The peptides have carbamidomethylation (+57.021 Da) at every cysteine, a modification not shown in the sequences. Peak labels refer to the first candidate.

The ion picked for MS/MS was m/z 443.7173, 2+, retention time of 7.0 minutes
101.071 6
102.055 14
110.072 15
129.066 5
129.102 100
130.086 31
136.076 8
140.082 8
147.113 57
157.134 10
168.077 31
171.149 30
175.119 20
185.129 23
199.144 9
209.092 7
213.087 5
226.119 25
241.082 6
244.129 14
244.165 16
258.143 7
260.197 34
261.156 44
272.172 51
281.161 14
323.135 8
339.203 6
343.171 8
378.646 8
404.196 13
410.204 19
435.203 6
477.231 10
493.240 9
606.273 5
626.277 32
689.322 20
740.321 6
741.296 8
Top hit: unknown

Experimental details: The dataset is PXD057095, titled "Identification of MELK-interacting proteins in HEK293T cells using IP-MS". Sample organism: Homo sapiens. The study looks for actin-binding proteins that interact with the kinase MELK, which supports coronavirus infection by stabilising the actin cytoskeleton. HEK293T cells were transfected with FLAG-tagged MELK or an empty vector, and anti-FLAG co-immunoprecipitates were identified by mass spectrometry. Experimental condition: strain: HEK293T; material: cell lysate; extract: anti-FLAG immunoprecipitate, 3×FLAG peptide eluate; time: 48 h after transfection. Peptides were produced with trypsin as the protease. The mass spectrometer used was Q Exactive HF, with HCD as the fragmentation method.